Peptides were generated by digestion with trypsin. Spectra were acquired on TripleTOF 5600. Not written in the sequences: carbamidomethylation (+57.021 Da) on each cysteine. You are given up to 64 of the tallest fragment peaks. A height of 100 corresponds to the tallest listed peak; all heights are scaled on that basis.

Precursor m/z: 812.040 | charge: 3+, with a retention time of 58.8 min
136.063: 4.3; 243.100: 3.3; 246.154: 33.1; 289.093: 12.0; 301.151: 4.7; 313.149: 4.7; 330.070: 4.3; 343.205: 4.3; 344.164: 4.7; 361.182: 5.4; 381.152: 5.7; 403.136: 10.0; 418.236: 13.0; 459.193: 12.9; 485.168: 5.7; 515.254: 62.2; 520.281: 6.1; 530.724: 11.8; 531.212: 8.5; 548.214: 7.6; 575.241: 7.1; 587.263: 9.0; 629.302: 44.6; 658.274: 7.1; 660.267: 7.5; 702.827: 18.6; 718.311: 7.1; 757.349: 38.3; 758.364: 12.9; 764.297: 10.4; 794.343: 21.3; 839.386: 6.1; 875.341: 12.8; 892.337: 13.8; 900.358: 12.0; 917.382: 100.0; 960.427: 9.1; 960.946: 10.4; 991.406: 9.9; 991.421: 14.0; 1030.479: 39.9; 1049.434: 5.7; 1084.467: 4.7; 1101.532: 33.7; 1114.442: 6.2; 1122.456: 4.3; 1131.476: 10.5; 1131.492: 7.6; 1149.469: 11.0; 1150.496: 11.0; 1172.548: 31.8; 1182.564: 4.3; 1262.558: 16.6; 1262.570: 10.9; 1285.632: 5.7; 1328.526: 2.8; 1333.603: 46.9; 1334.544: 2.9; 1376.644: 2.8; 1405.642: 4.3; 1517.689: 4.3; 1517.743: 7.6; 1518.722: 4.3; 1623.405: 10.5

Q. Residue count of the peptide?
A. Length: 23 residues.

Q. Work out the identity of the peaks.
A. 246.15 (y2+), 361.18 (y3+), 515.25 (y5+), 629.30 (y6+), 757.35 (y7+), 917.38 (y8+), 459.19 (y8++), 1030.48 (y9+), 1101.53 (y10+), 1172.55 (y11+), 1285.63 (y12+), 548.21 (b5+), 764.30 (b7+), 892.34 (b8+), 991.42 (b9+), 1149.47 (b11+), 1262.57 (b12+), 1333.60 (b13+), 1517.74 (b15+), 900.36 (y8-NH3+), 1084.47 (y10-NH3+), 1131.48 (b11-H2O+), 403.14 (internal-CQN)

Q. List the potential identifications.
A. NATNM(ox)TDQVSALAALCQNPGDAR, probability 99%

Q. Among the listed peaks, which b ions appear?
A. b5, b7, b8, b9, b11, b12, b13 and b15.

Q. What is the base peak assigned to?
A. Assignment for m/z 917.382: y8+, i.e. the last 8 residues (CQNPGDAR), charge 1+.

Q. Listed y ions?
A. y2, y3, y5, y6, y7, y8, y9, y10, y11 and y12.